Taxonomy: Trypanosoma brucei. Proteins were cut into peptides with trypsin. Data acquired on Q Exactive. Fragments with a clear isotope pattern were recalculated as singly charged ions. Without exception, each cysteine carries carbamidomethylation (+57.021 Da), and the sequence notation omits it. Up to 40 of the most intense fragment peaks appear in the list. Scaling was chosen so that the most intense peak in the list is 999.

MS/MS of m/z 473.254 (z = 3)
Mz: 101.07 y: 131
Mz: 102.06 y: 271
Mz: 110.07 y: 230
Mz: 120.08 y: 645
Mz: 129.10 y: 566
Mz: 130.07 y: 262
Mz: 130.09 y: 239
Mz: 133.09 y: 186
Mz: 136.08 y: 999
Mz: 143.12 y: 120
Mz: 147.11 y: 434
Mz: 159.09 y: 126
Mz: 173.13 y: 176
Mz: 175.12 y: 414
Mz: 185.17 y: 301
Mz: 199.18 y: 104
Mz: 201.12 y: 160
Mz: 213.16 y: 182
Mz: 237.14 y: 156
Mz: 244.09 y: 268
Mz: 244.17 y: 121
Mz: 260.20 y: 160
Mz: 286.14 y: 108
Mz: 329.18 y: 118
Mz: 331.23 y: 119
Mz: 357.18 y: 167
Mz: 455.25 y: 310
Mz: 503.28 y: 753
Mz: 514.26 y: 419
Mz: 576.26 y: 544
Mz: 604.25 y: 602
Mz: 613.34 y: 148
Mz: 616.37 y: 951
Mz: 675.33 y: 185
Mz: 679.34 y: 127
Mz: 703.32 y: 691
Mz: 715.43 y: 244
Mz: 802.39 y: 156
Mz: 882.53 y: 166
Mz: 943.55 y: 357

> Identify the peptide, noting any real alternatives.
  VHM[+15.9949]GYVVLGDALK [secure]

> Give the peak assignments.
m/z 136.08: immonium Y
m/z 616.37: y_6
m/z 503.28: y_5
m/z 703.32: b_6
m/z 604.25: b_5
m/z 129.10: y_1-H2O
m/z 576.26: a_5
m/z 147.11: y_1
m/z 185.17: int. VL-CO
m/z 244.09: int. GDA
m/z 715.43: y_7
m/z 130.09: y_1-NH3
m/z 110.07: immonium H
m/z 675.33: a_6
m/z 213.16: int. VL
m/z 357.18: int. LGDA
m/z 260.20: y_2
m/z 802.39: b_7
m/z 237.14: b_2
m/z 331.23: y_3
m/z 286.14: int. LGD

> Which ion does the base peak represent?
Peak at m/z 136.08, assigned immonium Y: the immonium ion of tyrosine.

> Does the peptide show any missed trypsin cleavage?
Zero.

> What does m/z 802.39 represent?
m/z 802.39 is b_7: the first 7 residues (VHMGYVV), charge 1+.